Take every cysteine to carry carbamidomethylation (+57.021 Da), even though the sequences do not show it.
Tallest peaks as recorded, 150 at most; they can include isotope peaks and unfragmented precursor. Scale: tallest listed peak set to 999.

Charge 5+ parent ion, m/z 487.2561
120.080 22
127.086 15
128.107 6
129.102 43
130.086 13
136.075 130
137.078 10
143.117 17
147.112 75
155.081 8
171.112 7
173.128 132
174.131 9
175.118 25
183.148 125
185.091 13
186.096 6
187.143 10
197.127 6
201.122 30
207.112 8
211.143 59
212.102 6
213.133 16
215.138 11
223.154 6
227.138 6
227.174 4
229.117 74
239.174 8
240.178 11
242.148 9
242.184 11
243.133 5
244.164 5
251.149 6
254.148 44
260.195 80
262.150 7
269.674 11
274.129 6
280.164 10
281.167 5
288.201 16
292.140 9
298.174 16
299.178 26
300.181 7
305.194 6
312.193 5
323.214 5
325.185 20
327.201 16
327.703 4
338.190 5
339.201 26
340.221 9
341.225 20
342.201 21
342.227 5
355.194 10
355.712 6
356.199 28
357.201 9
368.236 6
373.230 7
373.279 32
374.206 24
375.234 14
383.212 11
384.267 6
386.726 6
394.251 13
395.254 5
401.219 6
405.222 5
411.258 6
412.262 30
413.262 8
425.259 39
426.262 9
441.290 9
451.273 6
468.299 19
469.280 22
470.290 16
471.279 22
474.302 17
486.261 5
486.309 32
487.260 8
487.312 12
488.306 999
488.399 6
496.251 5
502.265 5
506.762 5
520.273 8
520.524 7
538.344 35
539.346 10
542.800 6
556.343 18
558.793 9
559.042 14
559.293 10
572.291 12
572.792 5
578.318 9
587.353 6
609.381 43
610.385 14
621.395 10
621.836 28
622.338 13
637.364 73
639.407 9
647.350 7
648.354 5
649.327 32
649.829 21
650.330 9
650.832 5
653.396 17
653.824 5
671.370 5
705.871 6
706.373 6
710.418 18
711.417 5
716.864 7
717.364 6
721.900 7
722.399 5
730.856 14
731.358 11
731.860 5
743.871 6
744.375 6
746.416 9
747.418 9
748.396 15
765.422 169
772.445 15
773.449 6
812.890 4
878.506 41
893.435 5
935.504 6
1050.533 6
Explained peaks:
173.128 a2
136.075 imm(Y)
609.381 y5
425.259 y3
538.344 y4
201.122 b2
175.118 y1
342.201 internal EIV
327.201 a4
288.201 y2
213.133 y3++
772.445 y6
610.385 y5 isotope
269.674 y4++
355.194 b4
137.078 imm(Y) isotope
539.346 y4 isotope
174.131 a2 isotope
426.262 y3 isotope
292.140 internal GPH
487.260 prec^5
773.449 y6 isotope
743.871 y12++
386.726 y6++
1050.533 y8
935.504 y7
744.375 y12++ isotope
305.194 y5++
496.251 y12+++
405.222 internal LGPH
Suggested sequence: SLGPHIEIVHEGLDYYALHIR
Confidence: 98%
Formula: C112H170N30O31
Monoisotopic mass: 2431.2648 Da
Precursor mass error: -8.5 ppm
Species: Mus musculus
Observed mass: 2431.244 Da

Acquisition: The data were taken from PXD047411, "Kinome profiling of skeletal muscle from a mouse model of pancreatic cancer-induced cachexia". Species: Mus musculus. Digest: trypsin. Spectra from Q Exactive HF, fragmentation method HCD.